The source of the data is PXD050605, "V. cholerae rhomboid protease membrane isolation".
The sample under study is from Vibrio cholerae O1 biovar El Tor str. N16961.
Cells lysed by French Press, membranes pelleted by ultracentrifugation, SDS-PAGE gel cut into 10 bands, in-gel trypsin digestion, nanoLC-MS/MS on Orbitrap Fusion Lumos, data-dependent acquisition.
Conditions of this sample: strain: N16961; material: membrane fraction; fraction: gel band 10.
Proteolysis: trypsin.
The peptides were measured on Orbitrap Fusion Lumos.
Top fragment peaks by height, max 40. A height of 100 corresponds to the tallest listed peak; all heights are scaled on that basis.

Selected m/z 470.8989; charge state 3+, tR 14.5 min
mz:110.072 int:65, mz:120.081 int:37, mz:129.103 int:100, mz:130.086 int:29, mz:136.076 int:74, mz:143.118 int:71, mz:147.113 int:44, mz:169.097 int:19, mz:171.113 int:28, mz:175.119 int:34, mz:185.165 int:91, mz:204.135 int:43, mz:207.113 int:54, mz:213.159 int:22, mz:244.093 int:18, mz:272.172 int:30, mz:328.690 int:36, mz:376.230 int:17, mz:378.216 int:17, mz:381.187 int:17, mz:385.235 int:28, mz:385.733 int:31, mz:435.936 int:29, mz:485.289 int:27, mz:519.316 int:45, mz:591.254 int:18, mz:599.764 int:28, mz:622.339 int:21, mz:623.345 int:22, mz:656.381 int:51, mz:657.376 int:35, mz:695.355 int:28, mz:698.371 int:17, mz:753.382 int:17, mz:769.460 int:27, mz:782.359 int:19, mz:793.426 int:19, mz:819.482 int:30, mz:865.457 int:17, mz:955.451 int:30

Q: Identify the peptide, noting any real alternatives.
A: VINESDMHNVPR 0.99

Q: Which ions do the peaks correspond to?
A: a2 at 185.17 | imm H at 110.07 | y1 at 175.12 | y2 at 272.17 | y8 at 955.45 | y10++ at 599.76 | y4 at 485.29 | b2 at 213.16 | y5 at 622.34 | y10-NH3++ at 591.25 | y6 at 753.38